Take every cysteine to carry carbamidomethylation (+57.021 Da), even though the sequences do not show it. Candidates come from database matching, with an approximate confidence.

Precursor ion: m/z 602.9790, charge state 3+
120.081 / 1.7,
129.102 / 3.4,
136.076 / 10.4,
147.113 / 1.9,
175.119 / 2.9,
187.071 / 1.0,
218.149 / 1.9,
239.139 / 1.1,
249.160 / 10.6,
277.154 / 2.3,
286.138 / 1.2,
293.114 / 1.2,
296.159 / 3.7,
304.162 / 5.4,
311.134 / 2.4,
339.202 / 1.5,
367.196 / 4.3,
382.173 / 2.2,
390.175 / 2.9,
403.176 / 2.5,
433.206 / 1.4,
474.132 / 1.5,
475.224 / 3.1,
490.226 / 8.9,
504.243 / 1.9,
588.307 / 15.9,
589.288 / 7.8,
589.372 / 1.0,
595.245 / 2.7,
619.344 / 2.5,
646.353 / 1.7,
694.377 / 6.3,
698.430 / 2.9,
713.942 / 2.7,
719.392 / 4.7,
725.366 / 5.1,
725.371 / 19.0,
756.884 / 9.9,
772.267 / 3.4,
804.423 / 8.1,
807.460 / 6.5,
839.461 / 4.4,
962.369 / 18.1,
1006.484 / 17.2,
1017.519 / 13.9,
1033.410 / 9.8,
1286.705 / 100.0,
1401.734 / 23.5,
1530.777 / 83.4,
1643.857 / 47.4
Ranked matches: {"YLEDIRSEVLVGEER": 0.99}
Molecular formula: C78H127N21O28
Calculated mass: 1805.9159 Da
Explained intensity: 70%
Bond coverage: 11 of 14
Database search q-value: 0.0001
Observed mass: 1805.915 Da
Fragment ions: 175.119 (y1+); 304.162 (y2+); 433.206 (y3+); 490.226 (y4+); 589.288 (y5+); 1017.519 (y9+); 1286.705 (y11+); 1401.734 (y12+); 1530.777 (y13+); 1643.857 (y14+); 277.154 (b2+); 1006.484 (b8+); 756.884 (y13-H2O++); 249.160 (a2+); 187.071 (internal GE); 286.138 (internal VGE); 136.076 (Imm-Y)

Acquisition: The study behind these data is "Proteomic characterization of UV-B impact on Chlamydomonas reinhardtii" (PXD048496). Sampled organism(s): Chlamydomonas reinhardtii. Sample conditions: material: cells, membrane-enriched pellet; treatment: control (UV-B blocked); time: 16 h; medium: High Salt Medium. Proteins were digested with trypsin. Tandem mass spectra were obtained on Q Exactive HF.